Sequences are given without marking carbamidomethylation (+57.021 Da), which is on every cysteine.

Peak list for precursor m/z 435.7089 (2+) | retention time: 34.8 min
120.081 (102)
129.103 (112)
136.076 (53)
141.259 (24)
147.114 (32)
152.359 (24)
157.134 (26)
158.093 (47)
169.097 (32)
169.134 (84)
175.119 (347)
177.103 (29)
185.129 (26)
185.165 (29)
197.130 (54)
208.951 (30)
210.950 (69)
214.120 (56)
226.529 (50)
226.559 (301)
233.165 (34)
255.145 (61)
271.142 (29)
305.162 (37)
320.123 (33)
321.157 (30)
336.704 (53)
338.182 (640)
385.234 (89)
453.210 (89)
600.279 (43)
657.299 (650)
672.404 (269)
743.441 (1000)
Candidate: GGVGFDYR
Certainty: 99%
Modifications: none; Precursor error: +0.1 ppm; Intensity explained: 46%; Cleavages seen: 5 of 7; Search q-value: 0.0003; Neutral mass: 869.403 Da; Order taken from the database: G1-V3
What each peak is:
175.119  y1
338.182  y2
453.210  y3
600.279  y4
657.299  y5
214.120  b3
271.142  b4
158.093  y1-NH3
321.157  y2-NH3
320.123  internal GFD
120.081  immonium F
136.076  immonium Y

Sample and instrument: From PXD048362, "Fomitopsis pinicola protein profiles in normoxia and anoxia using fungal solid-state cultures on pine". The material is from Fomitopsis pinicola. Protease for the digest: trypsin. The measurements were made on Orbitrap Exploris 480.